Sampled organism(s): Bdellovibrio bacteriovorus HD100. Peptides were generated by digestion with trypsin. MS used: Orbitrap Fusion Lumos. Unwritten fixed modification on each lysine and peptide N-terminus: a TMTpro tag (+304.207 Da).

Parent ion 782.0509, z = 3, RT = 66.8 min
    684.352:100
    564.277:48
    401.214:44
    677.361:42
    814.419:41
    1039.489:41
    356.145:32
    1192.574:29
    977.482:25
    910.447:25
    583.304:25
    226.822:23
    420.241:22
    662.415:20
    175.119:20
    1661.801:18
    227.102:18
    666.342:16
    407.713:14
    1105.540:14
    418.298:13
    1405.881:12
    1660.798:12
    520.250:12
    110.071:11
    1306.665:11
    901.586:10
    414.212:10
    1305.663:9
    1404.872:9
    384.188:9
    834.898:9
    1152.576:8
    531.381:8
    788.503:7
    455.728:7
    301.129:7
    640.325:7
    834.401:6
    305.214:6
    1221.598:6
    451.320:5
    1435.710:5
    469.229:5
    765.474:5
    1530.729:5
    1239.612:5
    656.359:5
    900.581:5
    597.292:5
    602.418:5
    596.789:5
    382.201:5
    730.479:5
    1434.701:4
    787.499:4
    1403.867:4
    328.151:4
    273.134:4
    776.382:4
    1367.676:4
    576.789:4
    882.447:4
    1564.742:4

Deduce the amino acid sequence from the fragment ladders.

The neutral mass calculated from the precursor m/z 782.0509 and charge 3+ is 2343.131 Da.

Stepping through the y ions from the C-terminus, beginning from water plus a proton (19.018):
y1 175.119: +156.101 = R
y3 401.214: +226.095 = a gap consistent with E + P
y4 564.277: +163.063 = Y
y5 677.361: +113.084 = L/I
y6 814.419: +137.058 = H
y7 977.482: +163.063 = Y
y8 1105.540: +128.058 = Q
y9 1192.574: +87.034 = S
y10 1305.663: +113.089 = L/I
y11 1434.701: +129.038 = E
y13 1660.798: +226.097 = a gap consistent with E + P
Gap between the last y ion and the whole peptide (MH+): 683.34 = a gap (residues unknown)

b series, N-terminal end first, starting from the mass of a proton (1.007):
b1 420.241: +419.234 = D with the terminal +304.21
b2 583.304: +163.063 = Y
b3 684.352: +101.048 = T
b5 910.447: +226.095 = a gap consistent with E + P
b6 1039.489: +129.042 = E
b7 1152.576: +113.087 = L/I
b8 1239.612: +87.036 = S
b9 1367.676: +128.064 = Q
b10 1530.729: +163.053 = Y

Putting the steps together: DYT<gap 226.095>ELSQYHLY<gap 226.095>R. This is not a full sequence. L is written for L/I.

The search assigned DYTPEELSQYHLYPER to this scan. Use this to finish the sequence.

226.095 = PE (calculated 226.095)
226.095 = PE (calculated 226.095)
Total: 2343.134 Da calculated, 2343.131 Da from the precursor.

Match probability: 99%
Assigned peaks:
175.119  y1
401.214  y3
564.277  y4
677.361  y5
814.419  y6
407.713  y6^2
977.482  y7
1105.540  y8
1192.574  y9
596.789  y9^2
1305.663  y10
1434.701  y11
1660.798  y13
420.241  b1
583.304  b2
684.352  b3
910.447  b5
1039.489  b6
1152.576  b7
1239.612  b8
1367.676  b9
1530.729  b10
834.401  b11^2
384.188  y3-NH3
666.342  b3-H2O
1221.598  b8-H2O
656.359  a3
882.447  a5
776.382  parent-NH3^3
227.102  internal PE
273.134  internal YH-CO
301.129  internal YH
328.151  internal TPE
356.145  internal PEE
414.212  internal YHL
469.229  internal PEEL
110.071  imm(H)
305.214  tag ion
597.292  y9^2 M+1
834.898  b11^2 M+1
1306.665  y10 M+1
1435.710  y11 M+1
1661.801  y13 M+1
Likely also present: LIAQGLPNK (2+, m/z 781.50): y1 451.320, b2 531.381, b3 602.418, y3 662.415, b4 730.479, b5 787.499, b6 900.581